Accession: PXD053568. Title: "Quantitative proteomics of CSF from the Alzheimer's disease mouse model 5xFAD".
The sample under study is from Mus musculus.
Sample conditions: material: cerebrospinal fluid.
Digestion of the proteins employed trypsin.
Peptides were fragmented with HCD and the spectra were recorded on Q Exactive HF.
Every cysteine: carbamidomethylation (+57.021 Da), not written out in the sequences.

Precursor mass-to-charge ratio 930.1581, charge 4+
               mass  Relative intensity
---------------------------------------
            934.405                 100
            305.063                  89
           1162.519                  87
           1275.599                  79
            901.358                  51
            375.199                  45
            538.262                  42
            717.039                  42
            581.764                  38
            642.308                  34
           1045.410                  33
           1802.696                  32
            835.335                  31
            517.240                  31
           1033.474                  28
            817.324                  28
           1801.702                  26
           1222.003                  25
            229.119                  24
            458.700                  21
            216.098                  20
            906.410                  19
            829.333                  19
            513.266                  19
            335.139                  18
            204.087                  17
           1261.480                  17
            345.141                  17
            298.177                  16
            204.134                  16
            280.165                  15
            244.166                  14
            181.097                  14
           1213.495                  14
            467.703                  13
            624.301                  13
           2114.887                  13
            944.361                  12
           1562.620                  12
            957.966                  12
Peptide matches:
1. RCSETGGSVVELPTVSQEPSGPSDSETDCMYGNGK (confidence 90%)
Calculated monoisotopic mass: 3716.5876 Da
Precursor error: +4.2 ppm
Bonds covered: 13 of 34
From protein: Plasminogen (Plg, P20918)
Position in protein: 453-487
Protein's organism: Mus musculus
Neutral mass: 3716.603 Da
Residues whose order the peaks leave open: R1-S8, P13-E18, P19-D24, S25-E26, C29-M30, G32-N33, G34-K35
Ion assignments: y(2) 204.134, y(4) 375.199, y(5) 538.262, y(7) 829.333, y(8) 944.361, y(9) 1045.410, y(11) 1261.480, y(17) 1801.702, y(17)^2 901.358, y(23)^2 1222.003, b(8) 835.335, b(9) 934.405, b(9)^2 467.703, b(10) 1033.474, b(10)^2 517.240, b(11) 1162.519, b(11)^2 581.764, b(12) 1275.599, y(23)-17^2 1213.495, b(8)-18 817.324, b(9)-18^2 458.700, a(9) 906.410, internal-SQ 216.098, internal-VE 229.119, internal-PTV-18 280.165, internal-PTV 298.177, internal-SQE 345.141, internal-PTVSQ 513.266, internal-PTVSQE 642.308, y(17)+i 1802.696